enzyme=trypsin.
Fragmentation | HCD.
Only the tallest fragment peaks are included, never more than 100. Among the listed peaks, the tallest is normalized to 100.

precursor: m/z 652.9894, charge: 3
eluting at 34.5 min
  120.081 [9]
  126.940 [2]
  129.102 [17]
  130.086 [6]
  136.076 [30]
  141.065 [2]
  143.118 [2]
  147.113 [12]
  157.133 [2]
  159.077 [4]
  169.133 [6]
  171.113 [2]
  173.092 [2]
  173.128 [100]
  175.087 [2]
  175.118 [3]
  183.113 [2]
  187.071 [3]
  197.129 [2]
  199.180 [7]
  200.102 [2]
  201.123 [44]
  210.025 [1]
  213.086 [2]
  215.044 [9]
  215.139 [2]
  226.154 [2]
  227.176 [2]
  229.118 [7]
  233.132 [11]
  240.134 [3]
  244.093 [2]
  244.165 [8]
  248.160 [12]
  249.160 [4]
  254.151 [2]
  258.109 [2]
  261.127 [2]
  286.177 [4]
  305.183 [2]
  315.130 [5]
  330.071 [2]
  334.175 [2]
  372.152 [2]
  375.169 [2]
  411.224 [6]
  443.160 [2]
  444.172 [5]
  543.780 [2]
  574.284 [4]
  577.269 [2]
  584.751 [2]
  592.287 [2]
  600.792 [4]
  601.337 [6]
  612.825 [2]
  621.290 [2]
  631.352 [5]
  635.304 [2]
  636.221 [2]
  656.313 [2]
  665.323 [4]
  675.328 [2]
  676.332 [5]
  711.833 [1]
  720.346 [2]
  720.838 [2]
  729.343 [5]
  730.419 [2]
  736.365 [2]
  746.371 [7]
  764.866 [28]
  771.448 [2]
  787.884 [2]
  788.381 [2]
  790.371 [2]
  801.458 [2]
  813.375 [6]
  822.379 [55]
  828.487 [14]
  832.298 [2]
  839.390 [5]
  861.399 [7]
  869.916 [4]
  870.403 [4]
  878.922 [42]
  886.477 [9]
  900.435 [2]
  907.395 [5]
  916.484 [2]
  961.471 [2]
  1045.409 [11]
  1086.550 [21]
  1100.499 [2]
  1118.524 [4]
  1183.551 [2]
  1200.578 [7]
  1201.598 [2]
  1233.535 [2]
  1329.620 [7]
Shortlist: {"SLIDAQENPKDATYYTK": "99%"}
Modified residues: none
Precursor error: -0.6 ppm
Intensity explained: 73%
Bonds covered: 14 of 16
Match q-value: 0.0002
Residues whose order the peaks leave open: S1-L2, P9-K10
Labelled peaks:
173.13	a2
822.38	y14++
201.12	b2
878.92	y15++
136.08	Imm-Y
764.87	y13++
1086.55	y9
129.10	y1-H2O
248.16	y2
147.11	y1
229.12	internal ID
1329.62	y11
1200.58	y10
861.40	y7
199.18	internal LI-CO
746.37	y6
130.09	y1-NH3
411.22	y3
813.38	y14-H2O++
729.34	y12++
676.33	internal PKDATY
315.13	internal DAQ
444.17	internal DAQE
574.28	y4
665.32	y11++
159.08	internal DA-CO
869.92	y15-H2O++
600.79	y10++
870.40	y15-NH3++
187.07	internal DA
720.35	y12-H2O++
200.10	internal AQ
173.09	internal AT
592.29	y10-NH3++
720.84	y12-NH3++
656.31	y11-H2O++
1183.55	y10-NH3
183.11	b2-H2O
226.15	internal PK
258.11	internal QE
675.33	y5
543.78	y9++
244.09	internal EN
227.18	internal LI
372.15	internal QEN